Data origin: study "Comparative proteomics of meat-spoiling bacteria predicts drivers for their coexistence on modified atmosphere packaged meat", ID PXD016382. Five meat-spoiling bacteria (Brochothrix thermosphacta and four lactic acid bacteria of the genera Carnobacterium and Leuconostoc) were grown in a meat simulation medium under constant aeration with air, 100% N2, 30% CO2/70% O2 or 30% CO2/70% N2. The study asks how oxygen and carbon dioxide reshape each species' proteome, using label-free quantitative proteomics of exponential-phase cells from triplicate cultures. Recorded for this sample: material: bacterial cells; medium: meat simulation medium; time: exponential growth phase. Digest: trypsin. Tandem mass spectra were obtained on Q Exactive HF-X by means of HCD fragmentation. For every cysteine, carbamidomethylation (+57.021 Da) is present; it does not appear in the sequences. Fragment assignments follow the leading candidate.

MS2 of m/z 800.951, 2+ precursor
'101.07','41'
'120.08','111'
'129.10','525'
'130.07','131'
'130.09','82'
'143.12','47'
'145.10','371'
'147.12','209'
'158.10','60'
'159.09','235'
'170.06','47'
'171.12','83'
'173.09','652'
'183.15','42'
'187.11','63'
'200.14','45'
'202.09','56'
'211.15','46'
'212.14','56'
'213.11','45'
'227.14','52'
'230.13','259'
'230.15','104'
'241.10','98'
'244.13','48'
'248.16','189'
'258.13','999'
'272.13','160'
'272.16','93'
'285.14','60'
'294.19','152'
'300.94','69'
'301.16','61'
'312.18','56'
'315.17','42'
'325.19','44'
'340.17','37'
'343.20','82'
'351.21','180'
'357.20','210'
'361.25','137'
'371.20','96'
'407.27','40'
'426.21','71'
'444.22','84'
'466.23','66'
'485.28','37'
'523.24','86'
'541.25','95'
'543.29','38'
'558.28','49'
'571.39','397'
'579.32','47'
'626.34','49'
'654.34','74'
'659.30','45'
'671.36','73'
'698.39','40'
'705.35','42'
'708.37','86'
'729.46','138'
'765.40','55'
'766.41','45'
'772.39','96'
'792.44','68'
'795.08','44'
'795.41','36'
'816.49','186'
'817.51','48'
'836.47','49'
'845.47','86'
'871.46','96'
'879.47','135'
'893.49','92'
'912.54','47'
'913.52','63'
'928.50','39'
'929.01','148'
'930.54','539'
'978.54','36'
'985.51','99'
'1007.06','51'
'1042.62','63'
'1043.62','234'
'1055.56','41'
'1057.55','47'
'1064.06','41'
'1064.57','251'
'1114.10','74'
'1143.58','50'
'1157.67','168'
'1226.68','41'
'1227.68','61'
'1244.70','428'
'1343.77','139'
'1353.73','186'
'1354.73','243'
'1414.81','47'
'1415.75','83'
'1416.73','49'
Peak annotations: 147.12 y1 +K; 248.16 y2 +T; 361.25 y3 +L; 571.39 y5 +PL; 729.46 y7 +GT; 816.49 y8 +S; 930.54 y9 +N; 1043.62 y10 +I; 1157.67 y11 +N; 1244.70 y12 +S; 1343.77 y13 +V; 1414.81 y14 +A; 258.13 b2 +WA; 357.20 b3 +V; 558.28 b5 +SN; 671.36 b6 +I; 1353.73 b13; 129.10 y1-H2O; 130.09 y1-NH3; 230.15 y2-H2O; 913.52 y9-NH3; 1226.68 y12-H2O; 1227.68 y12-NH3; 541.25 b5-NH3; 654.34 b6-NH3; 230.13 a2; 792.44 precursor-NH3++; 143.12 internal AV-CO; 171.12 internal AV; 183.15 internal PL-CO; 187.11 internal VS; 202.09 internal SN; 211.15 internal PL; 301.16 internal VSN; 315.17 internal SNI; 159.09 immonium W; 1354.73 b13 iso1
Leading candidate: WAVSNINSGTPLLTK [high]
Monoisotopic mass: 1599.8621 Da; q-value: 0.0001; Source protein: Class I SAM-dependent rRNA methyltransferase (rlmI, A0A1D2K448); Organism: Brochothrix thermosphacta; Measured neutral mass: 1599.887 Da
Likely also present: KTEEGNLVNPTDEKFSGFIFK (3+), giving 294.19 y2; 407.27 y3; 659.30 b6; 698.39 y6; 772.39 b7; 845.47 y7; 871.46 b8; 985.51 b9; 1415.75 y12